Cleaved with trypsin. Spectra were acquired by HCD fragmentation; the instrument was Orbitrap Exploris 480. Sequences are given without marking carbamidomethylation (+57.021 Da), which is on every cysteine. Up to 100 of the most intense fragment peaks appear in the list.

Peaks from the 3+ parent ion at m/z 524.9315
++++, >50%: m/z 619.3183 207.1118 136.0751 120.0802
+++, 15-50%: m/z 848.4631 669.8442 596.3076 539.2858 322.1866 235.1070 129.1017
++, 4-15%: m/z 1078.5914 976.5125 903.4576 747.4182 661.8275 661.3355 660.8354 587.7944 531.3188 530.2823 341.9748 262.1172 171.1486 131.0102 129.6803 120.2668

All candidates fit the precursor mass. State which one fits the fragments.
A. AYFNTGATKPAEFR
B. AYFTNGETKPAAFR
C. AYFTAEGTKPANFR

A
Matched fragment ions of the b and y series: 9 for A, 5 for B and 4 for C.

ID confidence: 99%
Peak labels: 136.0751: imm. Y, 207.1118: a2, 120.0802: imm. F, 619.3183: y5, 669.8442: y12++, 596.3076: y11++, 322.1866: y2, 848.4631: y7, 539.2858: y10++, 235.1070: b2, 976.5125: y9, 661.3355: y12-NH3++, 530.2823: y10-H2O++, 747.4182: y6, 660.8354: y12-H2O++, 587.7944: y11-NH3++, 262.1172: int. FN